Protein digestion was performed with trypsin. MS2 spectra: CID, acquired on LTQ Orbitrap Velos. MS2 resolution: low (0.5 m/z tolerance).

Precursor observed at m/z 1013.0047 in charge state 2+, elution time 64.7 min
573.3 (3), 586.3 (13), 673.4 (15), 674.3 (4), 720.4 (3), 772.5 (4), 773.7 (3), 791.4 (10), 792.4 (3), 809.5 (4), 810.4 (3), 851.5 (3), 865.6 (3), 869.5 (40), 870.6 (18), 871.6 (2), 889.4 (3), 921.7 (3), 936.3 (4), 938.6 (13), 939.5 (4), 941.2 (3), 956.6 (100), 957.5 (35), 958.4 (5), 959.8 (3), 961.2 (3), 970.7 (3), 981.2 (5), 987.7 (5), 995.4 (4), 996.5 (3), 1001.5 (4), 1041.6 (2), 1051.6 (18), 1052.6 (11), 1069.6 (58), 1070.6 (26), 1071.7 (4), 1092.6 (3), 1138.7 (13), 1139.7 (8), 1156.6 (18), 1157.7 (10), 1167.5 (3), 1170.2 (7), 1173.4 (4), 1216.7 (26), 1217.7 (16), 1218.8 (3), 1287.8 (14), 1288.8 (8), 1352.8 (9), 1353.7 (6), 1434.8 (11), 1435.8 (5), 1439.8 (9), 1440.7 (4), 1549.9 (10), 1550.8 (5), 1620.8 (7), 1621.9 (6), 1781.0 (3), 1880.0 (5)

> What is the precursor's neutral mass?
A neutral mass of 2023.995 Da follows from (m/z − 1.00728) × 2.

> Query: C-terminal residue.
Lysine, written K.

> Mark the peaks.
ion	m/z
b6-H2O	573.3
y5	586.3
y6	673.4
y6 isotope	674.3
b7-H2O	720.4
y7	772.5
b8-H2O	791.4
b8	809.5
y8	869.5
y8 isotope	870.6
y9-H2O or b9-H2O	938.6
y9	956.6
y9 isotope	957.5
a10	1041.6
b10-H2O	1051.6
y10	1069.6
y10 isotope	1070.6
b11-H2O	1138.7
b11-H2O isotope	1139.7
b11	1156.6
b11 isotope	1157.7
y11	1216.7
y11 isotope	1217.7
y12	1287.8
y12 isotope	1288.8
b13	1352.8
b13 isotope	1353.7
y13	1434.8
y13 isotope	1435.8
b14	1439.8
b14 isotope	1440.7
y14	1549.9
y14 isotope	1550.8
y15	1620.8
y15 isotope	1621.9

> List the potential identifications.
M(ox)TGVADFAFISPVSPQDVK - 0.99

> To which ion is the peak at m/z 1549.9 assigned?
That peak, m/z 1549.9, is y14: the last 14 residues (DFAFISPVSPQDVK), charge 1+.

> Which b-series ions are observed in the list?
b8, b11, b13 and b14.

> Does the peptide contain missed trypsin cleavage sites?
The peptide contains none.